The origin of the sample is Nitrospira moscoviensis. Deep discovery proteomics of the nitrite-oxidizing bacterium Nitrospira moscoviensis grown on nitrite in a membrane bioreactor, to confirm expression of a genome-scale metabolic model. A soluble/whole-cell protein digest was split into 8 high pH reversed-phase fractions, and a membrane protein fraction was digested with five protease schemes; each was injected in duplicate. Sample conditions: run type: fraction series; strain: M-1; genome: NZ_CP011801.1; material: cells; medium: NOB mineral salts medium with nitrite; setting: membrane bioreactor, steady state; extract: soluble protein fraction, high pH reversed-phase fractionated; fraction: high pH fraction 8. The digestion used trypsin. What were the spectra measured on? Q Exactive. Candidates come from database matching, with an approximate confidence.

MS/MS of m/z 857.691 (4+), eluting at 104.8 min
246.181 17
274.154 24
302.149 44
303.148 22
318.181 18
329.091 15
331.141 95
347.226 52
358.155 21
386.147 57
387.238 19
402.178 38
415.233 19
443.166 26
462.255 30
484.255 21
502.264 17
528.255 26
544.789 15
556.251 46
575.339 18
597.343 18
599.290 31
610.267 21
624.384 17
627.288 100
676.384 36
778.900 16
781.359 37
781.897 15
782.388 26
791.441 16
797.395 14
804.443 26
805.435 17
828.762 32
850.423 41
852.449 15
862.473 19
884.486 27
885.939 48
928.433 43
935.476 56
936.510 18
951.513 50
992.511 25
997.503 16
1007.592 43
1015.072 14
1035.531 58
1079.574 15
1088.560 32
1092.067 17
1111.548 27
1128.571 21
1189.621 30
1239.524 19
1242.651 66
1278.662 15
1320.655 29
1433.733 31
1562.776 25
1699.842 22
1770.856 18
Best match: AFVPQC(cam)GLAPGFISIVAHELMTHFQTIDTVK
Match probability: 99%
Modifications: carbamidomethylation on C6
Molecular formula: C157H243N39O43S2
Calculated mass: 3426.7468 Da
Backbone bonds with an ion: 21 of 30
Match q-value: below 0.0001
Source protein: Saccharopine dehydrogenase (NITMOv2_4412, A0A0K2GJI1)
Location: 121-151
Protein's organism: Nitrospira moscoviensis
Precursor neutral mass: 3426.735 Da
Stretches of unproven order: A1-V3, Q5-L8, P10-F12, S14-I15, V30-K31
Fragment matches: {"y2": 246.181, "internal PGF": 302.149, "b3": 318.181, "internal C(cam)GL": 331.141, "y3": 347.226, "internal PQC(cam)": 386.147, "a4": 387.238, "internal C(cam)GLA": 402.178, "b4": 415.233, "internal PQC(cam)G": 443.166, "y4": 462.255, "internal PGFIS": 502.264, "y9(2+)": 544.789, "internal PQC(cam)GL": 556.251, "y5": 575.339, "internal PQC(cam)GLA": 627.288, "y6": 676.384, "y13(2+)": 781.897, "y7": 804.443, "y22(3+)": 828.762, "y14(2+)": 850.423, "y23(3+)": 852.449, "y15(2+)": 885.939, "y16(2+)": 935.476, "y8": 951.513, "y18(2+)": 1035.531, "y9": 1088.560, "y19(2+)": 1092.067, "b21-NH3(2+)": 1111.548, "y10": 1189.621, "y22(2+)": 1242.651, "y11": 1320.655, "y12": 1433.733, "y13": 1562.776, "y14": 1699.842, "y15": 1770.856}